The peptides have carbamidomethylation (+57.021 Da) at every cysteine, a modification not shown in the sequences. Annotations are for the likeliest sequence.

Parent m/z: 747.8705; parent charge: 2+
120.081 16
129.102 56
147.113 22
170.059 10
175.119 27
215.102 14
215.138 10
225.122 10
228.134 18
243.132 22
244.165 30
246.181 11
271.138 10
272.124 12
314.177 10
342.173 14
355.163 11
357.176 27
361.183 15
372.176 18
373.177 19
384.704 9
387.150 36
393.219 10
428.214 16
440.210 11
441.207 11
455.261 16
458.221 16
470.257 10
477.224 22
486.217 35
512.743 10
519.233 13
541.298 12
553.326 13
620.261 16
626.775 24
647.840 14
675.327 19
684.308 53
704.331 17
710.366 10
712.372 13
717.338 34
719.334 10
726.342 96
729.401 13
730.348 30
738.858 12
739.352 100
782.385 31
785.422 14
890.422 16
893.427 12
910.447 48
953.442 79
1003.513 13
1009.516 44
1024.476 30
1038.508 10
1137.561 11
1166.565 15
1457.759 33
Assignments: 175.119 y1+, 272.124 b3+, 387.150 b4+, 458.221 a5+, 486.217 b5+, 553.326 y5+, 738.858 precursor-H2O++, 739.352 precursor-NH3++, 782.385 y7+, 893.427 y8-NH3+, 910.447 y8+, 1009.516 y9+
First choice: GDVDVVQNDGHALR
ID confidence: 95%
Close rivals: none
PTMs: none
Formula: C61H99N21O23
Theoretical neutral mass: 1493.7223 Da
Precursor error: +2.8 ppm
Cleavages seen: 7 of 13
Precursor neutral mass: 1493.726 Da
Order taken from the database: G1-V3, N8-D9, G10-L13
Probably mixed in: AGVEIAPHVGSDGER/2 at m/z 747.37, with 228.134 b3+, 357.176 b4+, 361.183 y3+, 470.257 b5+, 541.298 b6+, 620.261 y6+, 719.334 y7+, 953.442 y9+, 1024.476 y10+, 1137.561 y11+

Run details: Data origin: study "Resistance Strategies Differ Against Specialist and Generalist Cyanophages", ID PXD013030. Experimental condition: organism: Synechococcus; treatment: uninfected. Peptides were generated by digestion with trypsin. MS instrument: Q Exactive | fragmentation: HCD.